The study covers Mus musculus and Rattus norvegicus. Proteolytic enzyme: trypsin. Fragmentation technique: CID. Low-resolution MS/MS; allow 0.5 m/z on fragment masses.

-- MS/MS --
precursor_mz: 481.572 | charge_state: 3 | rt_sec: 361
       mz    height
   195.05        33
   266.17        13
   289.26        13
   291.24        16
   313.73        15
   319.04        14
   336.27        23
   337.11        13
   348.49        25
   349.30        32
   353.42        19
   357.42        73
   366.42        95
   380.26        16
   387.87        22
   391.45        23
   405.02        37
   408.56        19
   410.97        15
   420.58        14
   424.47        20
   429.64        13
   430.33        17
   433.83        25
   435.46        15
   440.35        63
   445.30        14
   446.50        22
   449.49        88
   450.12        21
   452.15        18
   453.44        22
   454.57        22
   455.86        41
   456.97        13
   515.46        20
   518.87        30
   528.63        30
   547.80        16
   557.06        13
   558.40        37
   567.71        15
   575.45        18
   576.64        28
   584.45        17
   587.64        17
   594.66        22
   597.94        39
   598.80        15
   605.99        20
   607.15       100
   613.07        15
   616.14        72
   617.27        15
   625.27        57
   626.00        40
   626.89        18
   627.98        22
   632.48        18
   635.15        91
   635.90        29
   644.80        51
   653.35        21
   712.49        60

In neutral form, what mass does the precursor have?
1441.694 Da, from (m/z − 1.00728) × 3.

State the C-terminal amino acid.
Residue: arginine (R).

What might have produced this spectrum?
HGPPAHDDRERR
Est. probability: 95%

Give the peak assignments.
b2 195.05; b10^2 557.06; y4 616.14; y4+i 617.27; y10^2 625.27; b11^2 635.15; y11^2 653.35

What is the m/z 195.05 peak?
The identity of the m/z 195.05 peak is b2: the first 2 residues (HG), charge 1+.

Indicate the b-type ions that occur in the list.
b2, b10 and b11.